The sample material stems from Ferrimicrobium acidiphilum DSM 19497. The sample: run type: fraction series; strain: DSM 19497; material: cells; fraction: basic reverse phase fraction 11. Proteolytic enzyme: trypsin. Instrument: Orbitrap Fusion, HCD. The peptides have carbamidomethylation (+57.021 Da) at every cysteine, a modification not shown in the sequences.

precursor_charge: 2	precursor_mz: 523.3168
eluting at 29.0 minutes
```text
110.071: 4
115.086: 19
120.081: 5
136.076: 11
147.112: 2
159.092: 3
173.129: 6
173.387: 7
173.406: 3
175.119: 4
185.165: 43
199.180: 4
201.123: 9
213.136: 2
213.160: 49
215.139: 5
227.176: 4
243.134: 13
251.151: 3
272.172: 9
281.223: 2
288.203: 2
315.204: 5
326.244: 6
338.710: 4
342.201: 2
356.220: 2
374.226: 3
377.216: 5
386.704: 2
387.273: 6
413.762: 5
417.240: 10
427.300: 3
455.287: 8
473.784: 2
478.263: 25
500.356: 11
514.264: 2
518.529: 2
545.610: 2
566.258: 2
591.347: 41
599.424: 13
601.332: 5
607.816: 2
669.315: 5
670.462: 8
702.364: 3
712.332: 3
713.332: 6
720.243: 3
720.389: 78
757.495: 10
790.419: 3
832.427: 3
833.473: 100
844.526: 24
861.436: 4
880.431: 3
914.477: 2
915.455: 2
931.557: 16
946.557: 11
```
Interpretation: VLIEITTTR (confident, 99%)
Elemental formula: C46H84N12O15
Calculated monoisotopic mass: 1044.6179 Da
Cleavages seen: 7 of 8
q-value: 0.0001
Protein match: Putative pyridoxine/pyridoxamine 5'-phosphate oxidase (FEAC_14670, A0A0D8FV59)
Position in protein: 121-129
Taxon: Ferrimicrobium acidiphilum
Measured neutral mass: 1044.619 Da
Residues the ladder does not order: none
Annotation: 175.119 y1 | 185.165 a2 | 199.180 int(LI-CO) | 213.160 b2 | 215.139 int(IT) | 227.176 int(LI) | 243.134 int(IE) | 326.244 b3 | 356.220 int(LIE) | 377.216 y3 | 417.240 y7^2 | 455.287 b4 | 473.784 y8^2 | 478.263 y4 | 591.347 y5 | 720.389 y6 | 833.473 y7 | 946.557 y8
Probably co-isolated: LSSSAVLVIR, 2+, precursor 522.82. Ions: 201.123 b2 | 288.203 y2 | 387.273 y3 | 500.356 y4 | 599.424 y5 | 670.462 y6 | 757.495 y7 | 844.526 y8 | 931.557 y9